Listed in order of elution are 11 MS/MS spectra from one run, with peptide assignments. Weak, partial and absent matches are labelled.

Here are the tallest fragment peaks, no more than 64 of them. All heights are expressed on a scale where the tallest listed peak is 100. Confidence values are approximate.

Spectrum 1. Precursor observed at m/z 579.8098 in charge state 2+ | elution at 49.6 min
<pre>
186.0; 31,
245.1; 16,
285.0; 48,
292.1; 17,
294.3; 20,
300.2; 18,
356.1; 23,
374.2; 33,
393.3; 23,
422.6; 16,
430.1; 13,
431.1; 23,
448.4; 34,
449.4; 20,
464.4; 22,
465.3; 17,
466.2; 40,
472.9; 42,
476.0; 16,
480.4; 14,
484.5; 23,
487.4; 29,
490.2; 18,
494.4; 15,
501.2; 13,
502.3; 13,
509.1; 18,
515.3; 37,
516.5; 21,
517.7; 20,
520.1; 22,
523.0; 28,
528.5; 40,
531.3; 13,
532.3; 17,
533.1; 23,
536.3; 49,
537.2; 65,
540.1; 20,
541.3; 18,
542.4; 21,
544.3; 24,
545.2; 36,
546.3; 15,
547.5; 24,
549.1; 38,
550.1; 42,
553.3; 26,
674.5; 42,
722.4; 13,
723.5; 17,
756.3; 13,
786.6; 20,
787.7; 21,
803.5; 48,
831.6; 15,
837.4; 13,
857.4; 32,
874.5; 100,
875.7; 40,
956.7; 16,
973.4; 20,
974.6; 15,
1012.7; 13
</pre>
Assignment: GQVAEEK[Carbamyl]GGIK
Confidence in the match: fairly confident, 85%
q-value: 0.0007
Order not shown by the fragments: G1-Q2, G8-K11
Peak annotations:
186.0 → b2
285.0 → b3
300.2 → y3-NH3
356.1 → b4
374.2 → y4
487.4 → y9^2
545.2 → y5
546.3 → y5+i
674.5 → y6
803.5 → y7
874.5 → y8
875.7 → y8+i
973.4 → y9
974.6 → y9+i

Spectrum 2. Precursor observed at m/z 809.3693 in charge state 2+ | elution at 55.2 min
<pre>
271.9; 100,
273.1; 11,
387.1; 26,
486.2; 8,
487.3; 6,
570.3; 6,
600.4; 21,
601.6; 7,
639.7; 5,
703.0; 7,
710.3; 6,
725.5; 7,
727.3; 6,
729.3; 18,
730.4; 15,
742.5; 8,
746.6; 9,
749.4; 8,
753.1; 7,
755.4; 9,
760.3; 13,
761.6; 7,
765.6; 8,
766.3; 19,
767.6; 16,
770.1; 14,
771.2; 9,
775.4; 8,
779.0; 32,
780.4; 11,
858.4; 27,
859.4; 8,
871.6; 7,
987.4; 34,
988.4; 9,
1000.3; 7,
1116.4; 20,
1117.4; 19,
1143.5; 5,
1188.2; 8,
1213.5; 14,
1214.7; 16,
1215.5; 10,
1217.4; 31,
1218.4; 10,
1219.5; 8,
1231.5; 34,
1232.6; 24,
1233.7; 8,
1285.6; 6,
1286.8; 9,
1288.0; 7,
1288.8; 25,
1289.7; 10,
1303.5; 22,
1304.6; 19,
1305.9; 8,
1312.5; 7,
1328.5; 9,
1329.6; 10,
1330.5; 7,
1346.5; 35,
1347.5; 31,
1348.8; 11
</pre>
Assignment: ASK[Carbamyl]ATEEEENVDPR
Confidence in the match: fairly confident, 90%
Order not shown by the fragments: A1-A4, E9-N10, P13-R14
Peak annotations:
271.9 → y2
387.1 → y3
486.2 → y4
600.4 → y10-H2O^2 or y5
729.3 → y6
760.3 → b7
858.4 → y7
859.4 → y7+i
987.4 → y8
988.4 → y8+i
1000.3 → b9-H2O
1116.4 → y9
1213.5 → b11-H2O
1217.4 → y10
1218.4 → y10+i
1231.5 → b11
1232.6 → b11+i
1328.5 → b12-H2O
1329.6 → b12-NH3
1330.5 → b12-NH3+i
1346.5 → b12
1347.5 → b12+i

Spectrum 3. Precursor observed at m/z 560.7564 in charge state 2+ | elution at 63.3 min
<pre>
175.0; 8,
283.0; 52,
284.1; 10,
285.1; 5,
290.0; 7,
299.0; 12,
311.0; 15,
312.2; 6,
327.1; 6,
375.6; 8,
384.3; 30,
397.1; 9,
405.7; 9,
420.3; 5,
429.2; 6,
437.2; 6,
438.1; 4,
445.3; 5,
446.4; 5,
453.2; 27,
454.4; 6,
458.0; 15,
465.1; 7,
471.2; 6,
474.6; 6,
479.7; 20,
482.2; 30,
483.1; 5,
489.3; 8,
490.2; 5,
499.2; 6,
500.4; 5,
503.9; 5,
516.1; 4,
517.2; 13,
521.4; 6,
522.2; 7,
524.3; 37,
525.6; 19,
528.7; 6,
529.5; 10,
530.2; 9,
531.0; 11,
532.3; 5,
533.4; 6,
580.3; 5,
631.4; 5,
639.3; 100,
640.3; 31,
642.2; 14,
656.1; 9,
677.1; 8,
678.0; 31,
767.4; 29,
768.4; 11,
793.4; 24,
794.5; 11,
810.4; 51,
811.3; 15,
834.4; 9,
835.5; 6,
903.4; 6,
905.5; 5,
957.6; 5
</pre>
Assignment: YFK[Carbamyl]DAYDR
Confidence in the match: fairly confident, 90%
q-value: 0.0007
Order not shown by the fragments: Y6-D7
Peak annotations:
175.0 → y1
283.0 → a2
311.0 → b2
405.7 → y6^2
453.2 → y3
482.2 → b3
483.1 → b3+i
524.3 → y4
580.3 → b4-NH3
639.3 → y5
640.3 → y5+i
793.4 → y6-NH3
794.5 → y6-NH3+i
810.4 → y6
811.3 → y6+i
957.6 → y7

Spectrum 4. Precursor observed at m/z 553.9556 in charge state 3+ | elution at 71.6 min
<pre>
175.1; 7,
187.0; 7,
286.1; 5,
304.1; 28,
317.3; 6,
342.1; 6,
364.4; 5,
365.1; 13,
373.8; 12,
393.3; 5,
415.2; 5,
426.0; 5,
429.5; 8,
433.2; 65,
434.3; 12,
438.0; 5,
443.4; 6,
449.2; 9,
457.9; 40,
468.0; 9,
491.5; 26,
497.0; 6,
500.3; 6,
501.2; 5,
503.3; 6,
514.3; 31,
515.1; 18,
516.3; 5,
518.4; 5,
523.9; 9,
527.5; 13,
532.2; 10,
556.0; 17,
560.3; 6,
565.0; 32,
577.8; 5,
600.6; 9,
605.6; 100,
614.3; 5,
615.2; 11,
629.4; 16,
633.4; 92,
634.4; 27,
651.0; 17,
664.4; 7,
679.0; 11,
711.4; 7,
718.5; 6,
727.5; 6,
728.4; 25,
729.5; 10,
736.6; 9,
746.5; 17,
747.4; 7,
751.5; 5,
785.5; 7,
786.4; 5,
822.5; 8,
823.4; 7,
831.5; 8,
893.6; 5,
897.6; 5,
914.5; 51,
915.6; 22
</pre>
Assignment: VAK[Carbamyl]TADVGELTVEER
Confidence in the match: tentative, 50%
Lower-ranked matches: [Carbamyl]-VAKTADVGELTVEER (doubtful, 35%)
The doubt is over which residue is modified.
Peak annotations under the best match:
175.1 → y1
304.1 → y2
317.3 → y5^2
373.8 → y6^2
393.3 → b8^2
415.2 → y3-H2O
433.2 → y3
434.3 → y3+i
443.4 → b4
457.9 → b9^2
514.3 → b5 or b10^2
516.3 → y9^2
532.2 → y4
556.0 → b11-H2O^2
565.0 → b11^2
605.6 → b12-H2O^2
614.3 → b12^2
629.4 → b6
633.4 → y5
634.4 → y5+i
651.0 → y12-H2O^2
679.0 → b13^2
711.4 → b7-NH3
728.4 → b7
729.5 → b7+i
736.6 → y13-H2O^2
746.5 → y6
747.4 → y6+i
785.5 → b8
914.5 → b9
915.6 → b9+i

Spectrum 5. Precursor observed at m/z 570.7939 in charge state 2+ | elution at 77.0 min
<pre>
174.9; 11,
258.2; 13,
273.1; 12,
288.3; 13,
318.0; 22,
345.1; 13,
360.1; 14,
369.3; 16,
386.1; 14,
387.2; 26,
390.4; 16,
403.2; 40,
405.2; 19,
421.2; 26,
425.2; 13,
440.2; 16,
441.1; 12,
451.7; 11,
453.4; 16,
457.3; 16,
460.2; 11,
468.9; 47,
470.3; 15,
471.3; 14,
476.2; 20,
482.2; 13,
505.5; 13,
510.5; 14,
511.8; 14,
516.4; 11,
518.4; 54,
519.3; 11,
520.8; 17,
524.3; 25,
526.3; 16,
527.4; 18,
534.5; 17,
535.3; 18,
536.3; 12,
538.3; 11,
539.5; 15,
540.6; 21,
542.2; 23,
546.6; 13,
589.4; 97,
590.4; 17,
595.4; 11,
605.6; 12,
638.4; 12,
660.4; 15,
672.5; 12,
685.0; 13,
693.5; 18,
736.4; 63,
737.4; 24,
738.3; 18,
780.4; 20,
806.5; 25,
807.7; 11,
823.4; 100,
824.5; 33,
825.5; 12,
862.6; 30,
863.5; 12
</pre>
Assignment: FGISFADGK[Carbamyl]R
Confidence in the match: fairly confident, 90%
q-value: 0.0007
Order not shown by the fragments: F1-G2, G8-R10
Peak annotations:
318.0 → b3
387.2 → b4-H2O
403.2 → y3
405.2 → b4
468.9 → y8^2
518.4 → y4
519.3 → y4+i
589.4 → y5
590.4 → y5+i
736.4 → y6
737.4 → y6+i
823.4 → y7
824.5 → y7+i

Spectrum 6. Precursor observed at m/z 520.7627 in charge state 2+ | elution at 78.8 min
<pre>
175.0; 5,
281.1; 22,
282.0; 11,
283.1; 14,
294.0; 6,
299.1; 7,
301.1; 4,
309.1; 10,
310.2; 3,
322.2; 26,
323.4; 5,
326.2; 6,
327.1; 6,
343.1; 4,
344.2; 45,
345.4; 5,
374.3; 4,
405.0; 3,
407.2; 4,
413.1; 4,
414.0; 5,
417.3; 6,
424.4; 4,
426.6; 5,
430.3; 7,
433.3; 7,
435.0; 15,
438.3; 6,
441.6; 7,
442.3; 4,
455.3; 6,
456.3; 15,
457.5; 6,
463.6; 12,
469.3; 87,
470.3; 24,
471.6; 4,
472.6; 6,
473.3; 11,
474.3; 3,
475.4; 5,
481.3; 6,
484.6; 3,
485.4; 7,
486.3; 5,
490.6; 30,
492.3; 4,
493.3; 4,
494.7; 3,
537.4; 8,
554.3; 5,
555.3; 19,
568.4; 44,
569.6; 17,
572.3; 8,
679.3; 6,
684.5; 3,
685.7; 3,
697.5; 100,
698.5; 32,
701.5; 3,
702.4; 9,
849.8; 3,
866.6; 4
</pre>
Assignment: DGK[Carbamyl]EVFFR
Confidence in the match: fairly confident, 90%
Order not shown by the fragments: F7-R8
Peak annotations:
322.2 → y2
326.2 → b3-H2O
327.1 → b3-NH3
344.2 → b3
435.0 → y6^2
455.3 → b4-H2O
456.3 → b4-NH3
457.5 → b4-NH3+i
463.6 → y7^2
469.3 → y3
470.3 → y3+i
473.3 → b4
474.3 → b4+i
554.3 → b5-H2O
555.3 → b5-NH3
568.4 → y4
569.6 → y4+i
572.3 → b5
679.3 → y5-H2O
697.5 → y5
698.5 → y5+i
702.4 → b6-NH3

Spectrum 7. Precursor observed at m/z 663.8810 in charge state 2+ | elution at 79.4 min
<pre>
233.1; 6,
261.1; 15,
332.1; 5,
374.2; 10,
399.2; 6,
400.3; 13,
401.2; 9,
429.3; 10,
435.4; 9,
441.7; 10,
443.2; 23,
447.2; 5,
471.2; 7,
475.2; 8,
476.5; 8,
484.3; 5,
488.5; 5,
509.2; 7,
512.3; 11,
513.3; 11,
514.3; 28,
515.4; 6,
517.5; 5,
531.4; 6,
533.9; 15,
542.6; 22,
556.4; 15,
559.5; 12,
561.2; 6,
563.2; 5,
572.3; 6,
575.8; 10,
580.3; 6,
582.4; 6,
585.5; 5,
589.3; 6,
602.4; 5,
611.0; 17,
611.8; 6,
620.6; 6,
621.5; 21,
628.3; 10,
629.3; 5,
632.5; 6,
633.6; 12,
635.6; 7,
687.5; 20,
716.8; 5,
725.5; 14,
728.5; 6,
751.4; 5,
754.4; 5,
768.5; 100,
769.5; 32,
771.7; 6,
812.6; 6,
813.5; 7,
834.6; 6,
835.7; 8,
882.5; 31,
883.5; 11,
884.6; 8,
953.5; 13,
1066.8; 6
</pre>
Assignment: LFLANPDLPK[Carbamyl]R
Confidence in the match: fairly confident, 90%
Order not shown by the fragments: L1-F2, P6-D7, P9-R11
Peak annotations:
261.1 → b2
374.2 → b3
441.7 → y7^2
443.2 → y3
533.9 → y9^2
556.4 → y4
751.4 → y6-NH3
754.4 → b7-NH3
768.5 → y6
769.5 → y6+i
882.5 → y7
883.5 → y7+i
953.5 → y8

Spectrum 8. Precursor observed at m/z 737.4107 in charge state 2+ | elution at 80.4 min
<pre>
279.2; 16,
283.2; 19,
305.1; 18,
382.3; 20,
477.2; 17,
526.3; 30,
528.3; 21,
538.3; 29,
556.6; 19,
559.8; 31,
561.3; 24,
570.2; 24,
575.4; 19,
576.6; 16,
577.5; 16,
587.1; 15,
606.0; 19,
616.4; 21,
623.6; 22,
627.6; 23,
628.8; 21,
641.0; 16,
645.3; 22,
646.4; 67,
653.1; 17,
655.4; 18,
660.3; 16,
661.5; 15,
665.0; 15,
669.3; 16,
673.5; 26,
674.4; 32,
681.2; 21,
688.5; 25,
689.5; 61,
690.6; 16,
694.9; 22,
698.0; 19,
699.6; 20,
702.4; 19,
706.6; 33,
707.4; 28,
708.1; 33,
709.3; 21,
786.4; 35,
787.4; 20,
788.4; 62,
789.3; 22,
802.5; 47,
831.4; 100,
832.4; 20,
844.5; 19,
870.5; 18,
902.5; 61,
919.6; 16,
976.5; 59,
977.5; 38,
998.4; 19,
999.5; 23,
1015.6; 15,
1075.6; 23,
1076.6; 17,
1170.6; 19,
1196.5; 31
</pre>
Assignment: ISDDEIILVK[Carbamyl]GTK
Confidence in the match: doubtful, 25%
Lower-ranked matches: ISDDEIILVKGTK[Carbamyl] (doubtful, 10%)
The doubt is over which residue is modified.
Peak annotations under the best match:
305.1 → y3
575.4 → y5
673.5 → b6
688.5 → y6
786.4 → b7
787.4 → b7+i
998.4 → b9

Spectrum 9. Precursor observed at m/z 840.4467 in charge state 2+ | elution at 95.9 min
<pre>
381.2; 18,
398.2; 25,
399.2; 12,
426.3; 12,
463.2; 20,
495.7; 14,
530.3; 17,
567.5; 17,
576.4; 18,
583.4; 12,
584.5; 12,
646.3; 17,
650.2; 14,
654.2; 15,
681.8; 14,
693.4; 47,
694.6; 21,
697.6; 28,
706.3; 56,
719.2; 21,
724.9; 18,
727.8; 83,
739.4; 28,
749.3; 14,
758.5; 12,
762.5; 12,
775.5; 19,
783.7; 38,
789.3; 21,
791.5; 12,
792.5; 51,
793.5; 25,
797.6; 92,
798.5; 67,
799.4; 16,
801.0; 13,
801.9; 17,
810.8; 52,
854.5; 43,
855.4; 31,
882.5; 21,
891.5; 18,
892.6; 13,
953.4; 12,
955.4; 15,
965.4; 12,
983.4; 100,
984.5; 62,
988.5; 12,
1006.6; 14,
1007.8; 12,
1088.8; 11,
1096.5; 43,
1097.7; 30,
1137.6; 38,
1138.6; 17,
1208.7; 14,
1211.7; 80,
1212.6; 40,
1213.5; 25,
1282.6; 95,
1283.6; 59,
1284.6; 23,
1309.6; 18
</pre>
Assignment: ILK[Carbamyl]ADIEDYLSSAAK
Confidence in the match: leaning, 75%
Lower-ranked matches: [Carbamyl]-ILKADIEDYLSSAAK (doubtful, 10%)
The doubt is over which residue is modified.
Peak annotations under the best match:
381.2 → b3-NH3
398.2 → b3
463.2 → y5
576.4 → y6
697.6 → b6
727.8 → y13^2
739.4 → y7
783.7 → y14^2
854.5 → y8
965.4 → y9-H2O
983.4 → y9
984.5 → y9+i
1096.5 → y10
1211.7 → y11
1212.6 → y11+i
1282.6 → y12
1283.6 → y12+i

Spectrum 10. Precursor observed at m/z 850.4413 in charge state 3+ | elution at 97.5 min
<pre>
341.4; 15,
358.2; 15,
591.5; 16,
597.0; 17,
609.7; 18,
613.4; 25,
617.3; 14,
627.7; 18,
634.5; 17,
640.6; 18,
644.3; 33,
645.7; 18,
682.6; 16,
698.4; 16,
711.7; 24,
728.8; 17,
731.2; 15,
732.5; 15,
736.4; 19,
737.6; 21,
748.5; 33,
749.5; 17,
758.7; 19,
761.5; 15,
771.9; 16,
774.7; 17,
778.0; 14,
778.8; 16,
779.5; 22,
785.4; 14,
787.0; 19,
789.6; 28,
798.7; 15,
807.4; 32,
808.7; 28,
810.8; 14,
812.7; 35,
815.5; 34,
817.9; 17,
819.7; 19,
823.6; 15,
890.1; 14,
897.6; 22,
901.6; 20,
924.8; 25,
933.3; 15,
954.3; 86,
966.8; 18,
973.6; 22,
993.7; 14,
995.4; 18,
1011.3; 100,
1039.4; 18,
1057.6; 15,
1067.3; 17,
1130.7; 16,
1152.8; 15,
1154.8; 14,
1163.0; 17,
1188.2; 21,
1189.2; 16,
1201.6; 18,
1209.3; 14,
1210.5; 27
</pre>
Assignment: no confident match

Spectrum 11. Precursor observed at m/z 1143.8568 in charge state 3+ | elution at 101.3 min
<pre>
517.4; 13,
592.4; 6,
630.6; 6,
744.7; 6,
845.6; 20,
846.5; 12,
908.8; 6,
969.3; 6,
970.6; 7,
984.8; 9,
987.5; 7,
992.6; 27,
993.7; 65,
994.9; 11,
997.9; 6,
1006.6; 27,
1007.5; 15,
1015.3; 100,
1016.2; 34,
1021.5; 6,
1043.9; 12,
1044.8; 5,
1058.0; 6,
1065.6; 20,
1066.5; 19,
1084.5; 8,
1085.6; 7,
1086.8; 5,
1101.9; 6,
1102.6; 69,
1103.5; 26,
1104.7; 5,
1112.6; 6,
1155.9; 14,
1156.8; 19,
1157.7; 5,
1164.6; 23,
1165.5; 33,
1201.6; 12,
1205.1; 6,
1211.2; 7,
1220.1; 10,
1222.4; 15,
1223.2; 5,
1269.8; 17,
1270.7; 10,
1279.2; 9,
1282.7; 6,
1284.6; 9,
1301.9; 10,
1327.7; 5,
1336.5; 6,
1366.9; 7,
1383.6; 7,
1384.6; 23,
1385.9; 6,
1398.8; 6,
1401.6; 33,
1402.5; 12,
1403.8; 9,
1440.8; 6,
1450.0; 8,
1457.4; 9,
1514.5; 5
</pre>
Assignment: NGDGTSLNDLDPTTPDNFDK[Carbamyl]NYFTNLEVNR
Confidence in the match: fairly confident, 90%
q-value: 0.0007
Order not shown by the fragments: N1-S6, L7-N8, D9-L10, P12-T13, P15-D19, N21-Y22, T24-N25, E27-R30
Peak annotations:
517.4 → y4
630.6 → y5
845.6 → y7
846.5 → y7+i
970.6 → b10-NH3
987.5 → b10
992.6 → y8
1015.3 → y16^2
1065.6 → y17^2
1084.5 → b11-H2O
1102.6 → b11
1103.5 → b11+i
1155.9 → y9 or y19-H2O^2
1164.6 → y19^2
1222.4 → y20^2
1269.8 → y10
1270.7 → y10+i
1282.7 → b13-H2O
1336.5 → y22^2
1401.6 → b14
1402.5 → b14+i
1440.8 → y11
1450.0 → y24^2
1457.4 → b26^2

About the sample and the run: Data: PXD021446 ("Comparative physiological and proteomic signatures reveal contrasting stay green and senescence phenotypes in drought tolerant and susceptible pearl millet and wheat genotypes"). Organisms in this study: Triticum aestivum and [Pennisetum] glaucum subsp. monodii. Comparative physiological and proteomic study of drought stress responses in drought-tolerant and susceptible genotypes of pearl millet (843-22B, ICTP8203) and wheat (White Fife, TRI 5630). Roots, leaves and seeds were collected from well-watered control and drought-stressed plants with four biological replicates per condition to define stay-green and senescence proteome signatures. Recorded for this sample: extract: total protein, SDS-PAGE pre-fractionated, in-gel tryptic digest. enzyme=trypsin. The mass spectrometer used was LTQ Orbitrap Elite, with CID as the fragmentation method. Expect fragment mass errors of up to 0.5 m/z.